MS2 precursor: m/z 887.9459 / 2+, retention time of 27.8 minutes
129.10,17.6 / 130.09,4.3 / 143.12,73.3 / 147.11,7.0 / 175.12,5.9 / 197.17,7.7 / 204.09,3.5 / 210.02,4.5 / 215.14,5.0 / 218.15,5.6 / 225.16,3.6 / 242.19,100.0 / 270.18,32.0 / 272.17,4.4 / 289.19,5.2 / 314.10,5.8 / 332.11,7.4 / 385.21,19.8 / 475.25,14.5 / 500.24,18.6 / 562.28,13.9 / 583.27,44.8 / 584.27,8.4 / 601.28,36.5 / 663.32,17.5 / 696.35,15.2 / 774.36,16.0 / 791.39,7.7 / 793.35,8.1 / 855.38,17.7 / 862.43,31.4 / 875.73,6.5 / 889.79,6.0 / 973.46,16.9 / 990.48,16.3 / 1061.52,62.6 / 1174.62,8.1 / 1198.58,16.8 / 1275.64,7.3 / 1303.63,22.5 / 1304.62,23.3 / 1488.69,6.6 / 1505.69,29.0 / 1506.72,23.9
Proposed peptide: [Carbamidomethyl]-LVDDTIAQAQTSGEAAK 0.70
Precursor neutral mass: 1773.877 Da
What each peak is: 242.19 a2; 143.12 a1; 1061.52 y11; 583.27 b5-H2O; 601.28 b5; 270.18 b2; 862.43 y9; 1505.69 y15; 385.21 b3; 500.24 b4; 129.10 y1-H2O; 663.32 y7; 973.46 y10-NH3; 990.48 y10; 774.36 y8-NH3; 696.35 b6-H2O; 475.25 y5; 562.28 y6; 1174.62 y12; 791.39 y8; 332.11 internal DDT; 1275.64 y13; 147.11 y1; 1488.69 y15-NH3; 314.10 internal DDT-H2O; 218.15 y2; 289.19 y3; 215.14 internal TI; 130.09 y1-NH3

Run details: The proteins had been digested by trypsin. The instrument was Q Exactive HF, and the fragmentation method was HCD.